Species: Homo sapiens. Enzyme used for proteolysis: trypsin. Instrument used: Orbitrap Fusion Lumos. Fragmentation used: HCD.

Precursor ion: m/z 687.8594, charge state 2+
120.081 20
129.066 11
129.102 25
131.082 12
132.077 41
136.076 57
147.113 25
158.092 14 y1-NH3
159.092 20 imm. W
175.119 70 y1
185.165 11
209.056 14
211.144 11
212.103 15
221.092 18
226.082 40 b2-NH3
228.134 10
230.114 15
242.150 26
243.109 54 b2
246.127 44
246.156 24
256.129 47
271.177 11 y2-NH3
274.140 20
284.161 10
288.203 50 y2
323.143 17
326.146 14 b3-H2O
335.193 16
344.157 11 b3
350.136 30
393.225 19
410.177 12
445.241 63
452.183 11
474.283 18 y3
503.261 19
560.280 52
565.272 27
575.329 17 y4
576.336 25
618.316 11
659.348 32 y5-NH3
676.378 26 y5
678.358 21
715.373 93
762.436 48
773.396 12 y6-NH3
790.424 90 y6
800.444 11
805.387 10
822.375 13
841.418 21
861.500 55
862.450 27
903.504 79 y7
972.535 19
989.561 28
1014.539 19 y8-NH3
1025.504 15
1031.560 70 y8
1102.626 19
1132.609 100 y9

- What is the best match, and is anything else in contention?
  1) NQTQLNTTWLR (confident, 99%)

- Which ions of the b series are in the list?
  b2 and b3.

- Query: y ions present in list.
  y1, y2, y3, y4, y5, y6, y7, y8 and y9.

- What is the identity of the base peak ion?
  It is y9 at m/z 1132.609: the last 9 residues (TQLNTTWLR), charge 1+.